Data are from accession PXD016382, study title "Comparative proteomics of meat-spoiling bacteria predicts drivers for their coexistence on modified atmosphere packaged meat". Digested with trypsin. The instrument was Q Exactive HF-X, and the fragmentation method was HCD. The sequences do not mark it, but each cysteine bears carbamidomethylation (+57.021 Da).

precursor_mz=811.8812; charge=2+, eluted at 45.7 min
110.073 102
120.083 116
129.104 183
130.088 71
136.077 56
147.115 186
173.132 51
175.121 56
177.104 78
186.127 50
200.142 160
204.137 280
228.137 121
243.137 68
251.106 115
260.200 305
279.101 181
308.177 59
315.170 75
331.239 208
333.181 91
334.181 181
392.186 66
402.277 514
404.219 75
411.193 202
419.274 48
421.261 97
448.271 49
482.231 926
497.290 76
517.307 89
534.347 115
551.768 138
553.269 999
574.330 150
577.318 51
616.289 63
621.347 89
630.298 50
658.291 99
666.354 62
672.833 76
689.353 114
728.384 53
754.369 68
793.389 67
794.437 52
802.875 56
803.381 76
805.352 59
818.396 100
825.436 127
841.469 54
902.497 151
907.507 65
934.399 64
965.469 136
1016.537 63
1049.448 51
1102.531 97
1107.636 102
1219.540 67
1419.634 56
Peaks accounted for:
147.115	y(1)
204.137	y(2)
333.181	y(3)
404.219	y(4)
517.307	y(5)
574.330	y(6)
689.353	y(7)
818.396	y(8)
965.469	y(9)
1102.531	y(10)
551.768	y(10)^2
616.289	y(11)^2
672.833	y(12)^2
754.369	y(13)^2
279.101	b(2)
392.186	b(3)
658.291	b(5)
934.399	b(7)
1219.540	b(10)
1419.634	b(12)
129.104	y(1)-H2O
130.088	y(1)-NH3
186.127	y(2)-H2O
315.170	y(3)-H2O
251.106	a(2)
630.298	a(5)
802.875	prec-H2O^2
110.073	immonium H
120.083	immonium F
136.077	immonium Y
803.381	prec-H2O^2 M+1
Peptide candidates:
1) DYLEHFEN[+0.9840]GLAEGK, 0.99
Modified residues: deamidation on N8 | Calculated monoisotopic mass: 1621.7260 Da | From protein: DUF1700 domain-containing protein (RAK27_15335, A0AAW9JWM1) | Residues: 28-41 | Stretches of unproven order: none